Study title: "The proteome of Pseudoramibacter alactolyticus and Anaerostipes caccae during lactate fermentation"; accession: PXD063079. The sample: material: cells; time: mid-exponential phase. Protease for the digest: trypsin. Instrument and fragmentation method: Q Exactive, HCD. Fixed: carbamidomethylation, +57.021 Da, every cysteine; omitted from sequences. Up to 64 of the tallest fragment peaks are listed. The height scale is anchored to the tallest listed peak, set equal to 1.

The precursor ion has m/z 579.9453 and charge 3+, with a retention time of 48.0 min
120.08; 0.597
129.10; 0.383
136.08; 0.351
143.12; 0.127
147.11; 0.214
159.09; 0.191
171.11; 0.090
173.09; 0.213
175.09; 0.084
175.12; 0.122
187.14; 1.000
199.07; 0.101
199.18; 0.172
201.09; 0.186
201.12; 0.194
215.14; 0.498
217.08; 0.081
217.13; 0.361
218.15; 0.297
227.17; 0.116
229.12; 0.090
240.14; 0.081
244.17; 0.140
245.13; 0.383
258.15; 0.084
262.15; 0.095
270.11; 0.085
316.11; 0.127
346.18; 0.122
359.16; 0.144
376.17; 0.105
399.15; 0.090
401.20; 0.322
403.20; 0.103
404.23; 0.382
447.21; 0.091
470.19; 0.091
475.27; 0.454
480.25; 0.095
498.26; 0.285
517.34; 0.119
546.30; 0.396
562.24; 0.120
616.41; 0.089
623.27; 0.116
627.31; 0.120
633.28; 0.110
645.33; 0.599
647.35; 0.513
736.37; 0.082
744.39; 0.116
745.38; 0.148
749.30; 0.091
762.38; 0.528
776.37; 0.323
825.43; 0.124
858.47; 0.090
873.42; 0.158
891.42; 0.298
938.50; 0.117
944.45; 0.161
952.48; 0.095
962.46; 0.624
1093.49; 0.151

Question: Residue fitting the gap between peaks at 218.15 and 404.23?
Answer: The observed gap, 186.08, agrees with the residue mass of tryptophan (W), 186.08.

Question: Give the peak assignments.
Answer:
147.11 y1
218.15 y2
404.23 y3
475.27 y4
546.30 y5
647.35 y6
762.38 y7
891.42 y8
962.46 y9
1093.49 y10
215.14 b2
401.20 b4
498.26 b5
645.33 b6
776.37 b7
129.10 y1-18
201.12 y2-17
873.42 y8-18
944.45 y9-18
480.25 b5-18
627.31 b6-18
187.14 a2
173.09 internal-TA
199.07 internal-DT-18
201.09 internal-AE
217.08 internal-DT
217.13 internal-PF-28
245.13 internal-PF
316.11 internal-AED
359.16 internal-DTAA
376.17 internal-PFM
120.08 immonium F
159.09 immonium W

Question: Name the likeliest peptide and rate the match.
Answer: TLADPFMAEDTAAWAK
Confidence: high, 99%

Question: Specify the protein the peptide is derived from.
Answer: Oxidoreductase, NAD-binding domain protein (ANACAC_02141, B0MFP2, Anaerostipes caccae), residues 31 to 46.

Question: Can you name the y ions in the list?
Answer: y1, y2, y3, y4, y5, y6, y7, y8, y9 and y10.

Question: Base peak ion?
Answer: The annotation at m/z 187.14 is a2, which stands for the first 2 residues (TL), charge 1+, minus CO.